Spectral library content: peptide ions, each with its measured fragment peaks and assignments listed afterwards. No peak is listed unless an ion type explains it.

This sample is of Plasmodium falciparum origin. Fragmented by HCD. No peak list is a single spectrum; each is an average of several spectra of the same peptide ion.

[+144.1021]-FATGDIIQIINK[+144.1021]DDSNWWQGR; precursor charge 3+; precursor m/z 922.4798
```text
145.11 / 16 <tag ion>
159.09 / 7 <imm. W>
274.10 / 7 <internal TGD>
360.20 / 8 <y3>
446.25 / 14 <b3-H2O>
546.28 / 18 <y4>
636.31 / 100 <b5>
718.35 / 6 <y10++>
732.36 / 7 <y5>
749.40 / 36 <b6>
775.37 / 7 <y11++>
831.91 / 7 <y12++>
862.48 / 15 <b7>
888.45 / 5 <y13++>
916.81 / 8 <p-NH3+++>
933.43 / 23 <y7>
990.54 / 9 <b8>
1048.46 / 6 <y8>
```
Confidence in the match: high

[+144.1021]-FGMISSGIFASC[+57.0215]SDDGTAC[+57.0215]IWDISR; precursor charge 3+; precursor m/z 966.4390
```text
133.04 / 27 <imm. C(cam)>
145.11 / 50 <tag ion>
158.09 / 17 <y1-NH3>
159.09 / 17 <imm. W>
175.12 / 88 <y1>
201.12 / 17 <internal IS>
229.12 / 16 <internal DI>
262.15 / 62 <y2>
375.23 / 83 <y3>
452.24 / 29 <a3>
480.24 / 82 <b3>
490.26 / 48 <y4>
565.33 / 24 <a4>
593.32 / 60 <b4>
662.34 / 17 <b5-H2O>
676.34 / 62 <y5>
680.35 / 20 <b5>
749.38 / 17 <b6-H2O>
789.42 / 16 <y6>
806.40 / 49 <b7-H2O>
824.41 / 100 <b7>
909.50 / 16 <a8>
937.49 / 83 <b8>
949.45 / 45 <y7>
1020.49 / 40 <y8>
1084.56 / 17 <b9>
1178.56 / 36 <y10>
```
Confidence in the match: high

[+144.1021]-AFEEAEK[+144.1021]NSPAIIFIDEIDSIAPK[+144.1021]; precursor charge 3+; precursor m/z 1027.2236
```text
145.11 / 7 <tag ion>
169.10 / 4 <internal PA>
216.15 / 4 <b1>
229.12 / 3 <internal ID>
233.16 / 5 <internal IF-CO>
245.08 / 4 <internal DE>
261.16 / 5 <internal IF>
282.18 / 4 <internal PAI>
291.22 / 24 <y1>
358.16 / 5 <internal IDE>
376.19 / 3 <internal FID>
388.27 / 100 <y2>
441.29 / 3 <y3-H2O>
459.31 / 31 <y3>
492.26 / 8 <b3>
505.23 / 3 <internal FIDE>
547.29 / 3 <b7++>
572.39 / 3 <y4>
604.31 / 8 <b8++>
621.30 / 8 <b4>
638.83 / 11 <b9-H2O++>
647.83 / 22 <b9++>
659.42 / 13 <y5>
687.35 / 6 <b10-H2O++>
692.34 / 4 <b5>
696.36 / 6 <b10++>
722.87 / 4 <b11-H2O++>
723.37 / 6 <b11-NH3++>
731.87 / 85 <b11++>
779.91 / 5 <b12-NH3++>
788.42 / 63 <b12++>
821.38 / 5 <b6>
836.45 / 3 <b13-NH3++>
844.96 / 34 <b13++>
887.53 / 4 <y7>
918.49 / 13 <b14++>
1016.58 / 4 <y8>
1032.55 / 6 <b16++>
1097.07 / 5 <b17++>
1131.60 / 9 <y9>
1207.62 / 4 <b8>
1294.65 / 5 <b9>
```
Confidence in the match: high

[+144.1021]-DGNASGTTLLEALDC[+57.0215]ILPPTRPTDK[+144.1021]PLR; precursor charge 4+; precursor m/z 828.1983
```text
102.06 / 13 <imm. E>
133.04 / 11 <imm. C(cam)>
145.11 / 24 <tag ion>
175.12 / 24 <y1>
502.23 / 14 <internal LDC[+57.0215]I>
589.27 / 12 <b5>
657.46 / 72 <y4>
702.91 / 16 <y11-NH3++>
711.42 / 100 <y11++>
729.33 / 12 <b7-H2O>
767.97 / 43 <y12++>
824.51 / 19 <y13++>
830.38 / 45 <b8-H2O>
848.39 / 38 <b8>
904.52 / 59 <y14++>
943.46 / 18 <b9-H2O>
961.47 / 43 <b9>
962.04 / 52 <y15++>
1018.58 / 36 <y16++>
1054.10 / 32 <y17++>
1074.57 / 12 <b10>
1118.62 / 23 <y18++>
1175.16 / 18 <y19++>
```
Confidence in the match: high

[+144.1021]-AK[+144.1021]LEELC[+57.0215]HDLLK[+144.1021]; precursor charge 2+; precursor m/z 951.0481
```text
110.07 / 8 <imm. H>
145.11 / 18 <tag ion>
253.09 / 6 <internal HD>
291.22 / 100 <y1>
404.30 / 58 <y2>
413.12 / 5 <internal C[+57.0215]HD>
460.35 / 10 <a2>
488.34 / 37 <b2>
517.38 / 87 <y3>
526.21 / 6 <internal LC[+57.0215]HD>
573.43 / 12 <a3>
601.43 / 26 <b3>
632.41 / 28 <y4>
635.35 / 6 <b8++>
692.86 / 99 <b9++>
702.48 / 6 <a4>
730.47 / 35 <b4>
749.40 / 33 <b10++>
769.47 / 26 <y5>
805.95 / 11 <b11++>
831.52 / 8 <a5>
843.48 / 17 <y11++>
859.52 / 48 <b5>
929.50 / 26 <y6>
942.05 / 32 <p-H2O++>
944.61 / 5 <a6>
972.60 / 29 <b6>
1042.59 / 18 <y7>
1104.64 / 6 <a7>
1132.63 / 15 <b7>
1171.63 / 14 <y8>
1269.69 / 7 <b8>
1282.66 / 6 <y9-H2O>
1300.67 / 16 <y9>
1384.72 / 43 <b9>
1413.76 / 13 <y10>
1497.80 / 8 <b10>
1610.88 / 5 <b11>
```
Confidence in the match: high

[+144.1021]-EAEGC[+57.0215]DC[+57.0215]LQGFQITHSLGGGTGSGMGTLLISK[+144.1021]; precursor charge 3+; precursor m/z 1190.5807
```text
110.07 / 42 <imm. H>
145.11 / 20 <tag ion>
177.10 / 5 <internal GF-CO>
205.10 / 6 <internal GF>
211.12 / 5 <internal TH-CO>
215.14 / 4 <internal IT>
225.10 / 11 <internal HS>
239.11 / 13 <internal TH>
242.15 / 4 <internal LQ>
246.16 / 16 <a1>
274.15 / 31 <b1>
276.13 / 5 <internal FQ>
291.21 / 48 <y1>
308.13 / 6 <internal THS-H2O>
326.15 / 10 <internal THS>
345.19 / 18 <b2>
360.24 / 5 <y2-H2O>
378.25 / 100 <y2>
446.24 / 13 <a3>
474.23 / 44 <b3>
491.33 / 42 <y3>
531.25 / 16 <b4>
604.41 / 30 <y4>
663.29 / 9 <a5>
691.28 / 15 <b5>
717.50 / 14 <y5>
788.30 / 5 <b6-H2O>
806.31 / 48 <b6>
818.55 / 6 <y6>
875.57 / 16 <y7>
908.99 / 4 <y18++>
938.34 / 13 <a7>
945.91 / 4 <b15++>
959.51 / 8 <y19++>
966.34 / 34 <b7>
980.43 / 7 <b16-H2O++>
989.42 / 9 <b16++>
1006.61 / 5 <y8>
1051.43 / 7 <a8>
1063.63 / 8 <y9>
1079.42 / 21 <b8>
1207.48 / 25 <b9>
1207.68 / 7 <y11>
1264.50 / 16 <b10>
1383.57 / 4 <a11>
1411.57 / 9 <b11>
1422.77 / 4 <y14>
1479.79 / 12 <y15>
1539.62 / 6 <b12>
```
Confidence in the match: high